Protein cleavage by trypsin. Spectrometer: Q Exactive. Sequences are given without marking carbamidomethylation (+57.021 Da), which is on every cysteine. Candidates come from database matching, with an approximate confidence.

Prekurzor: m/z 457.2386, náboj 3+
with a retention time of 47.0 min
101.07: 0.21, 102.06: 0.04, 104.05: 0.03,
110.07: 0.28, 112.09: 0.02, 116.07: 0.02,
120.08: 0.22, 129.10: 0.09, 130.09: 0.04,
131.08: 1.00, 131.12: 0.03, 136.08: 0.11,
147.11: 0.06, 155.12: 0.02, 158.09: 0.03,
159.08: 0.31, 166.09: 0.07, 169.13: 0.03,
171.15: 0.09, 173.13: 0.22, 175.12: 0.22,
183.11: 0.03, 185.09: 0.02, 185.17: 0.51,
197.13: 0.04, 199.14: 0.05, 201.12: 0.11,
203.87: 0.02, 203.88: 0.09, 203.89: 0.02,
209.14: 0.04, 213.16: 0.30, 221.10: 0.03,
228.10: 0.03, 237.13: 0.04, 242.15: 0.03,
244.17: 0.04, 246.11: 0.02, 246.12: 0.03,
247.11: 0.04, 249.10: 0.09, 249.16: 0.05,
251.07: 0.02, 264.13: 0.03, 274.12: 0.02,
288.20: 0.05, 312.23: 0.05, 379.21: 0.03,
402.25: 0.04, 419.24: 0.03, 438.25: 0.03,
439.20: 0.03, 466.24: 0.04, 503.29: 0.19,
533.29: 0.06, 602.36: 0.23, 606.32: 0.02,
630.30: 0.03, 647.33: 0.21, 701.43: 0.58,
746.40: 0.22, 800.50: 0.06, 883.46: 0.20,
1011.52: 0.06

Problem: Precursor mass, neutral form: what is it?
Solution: 1368.694 Da, which is the difference m/z − 1.00728 multiplied by 3.

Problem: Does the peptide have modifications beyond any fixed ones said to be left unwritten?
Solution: None to report.

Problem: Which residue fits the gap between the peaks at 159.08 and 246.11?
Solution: Gap 87.03: serine (S), residue mass 87.03.

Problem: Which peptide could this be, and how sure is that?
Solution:
1. SASLQHVNNMLR - 99%

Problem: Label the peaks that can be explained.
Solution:
175.12,y1
288.20,y2
419.24,y3
533.29,y4
647.33,y5
746.40,y6
883.46,y7
1011.52,y8
606.32,y10²⁺
159.08,b2
246.11,b3
158.09,y1-NH3
630.30,y5-NH3
228.10,b3-H2O
131.08,a2
379.21,int LQH
466.24,int SLQH
101.07,immonium Q
104.05,immonium M
110.07,immonium H
112.09,immonium R-NH3

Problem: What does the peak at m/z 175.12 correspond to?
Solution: Assignment for m/z 175.12: y1, i.e. the last residue (R), charge 1+.

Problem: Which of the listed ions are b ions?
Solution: b2 and b3.